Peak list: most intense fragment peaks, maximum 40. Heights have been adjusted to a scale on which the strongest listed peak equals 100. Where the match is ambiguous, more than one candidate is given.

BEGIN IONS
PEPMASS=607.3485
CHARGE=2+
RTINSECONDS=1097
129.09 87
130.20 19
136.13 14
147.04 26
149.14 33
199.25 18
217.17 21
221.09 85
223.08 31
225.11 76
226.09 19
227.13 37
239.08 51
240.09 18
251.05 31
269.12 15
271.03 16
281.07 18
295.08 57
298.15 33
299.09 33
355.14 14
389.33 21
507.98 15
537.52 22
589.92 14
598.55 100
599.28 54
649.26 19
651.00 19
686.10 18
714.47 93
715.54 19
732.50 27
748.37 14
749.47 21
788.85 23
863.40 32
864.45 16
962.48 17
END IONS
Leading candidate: QAATKPLDLTR (0.95)
Modified residues: none
Chemical formula: C52H92N16O17
Precursor error: -0.2 ppm
Explained intensity: 21%
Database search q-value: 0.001
Species: Homo sapiens
Order not shown by the fragments: Q1-A2, T4-K5, P6-D8, L9-R11
Fragment matches:
- 598.55: parent-H2O++
- 714.47: y6
- 389.33: y3
- 715.54: y6 M+1
- 271.03: b3
- 507.98: y9++
- 355.14: b4-NH3

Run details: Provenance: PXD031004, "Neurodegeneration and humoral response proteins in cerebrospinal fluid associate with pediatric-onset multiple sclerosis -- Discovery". Sampled organism(s): Homo sapiens. The sample: material: cerebrospinal fluid; time: first demyelinating attack. Cleaved with trypsin. The mass spectrometer used for acquisition was Orbitrap Fusion. Fragment m/z values are accurate only to about 0.5.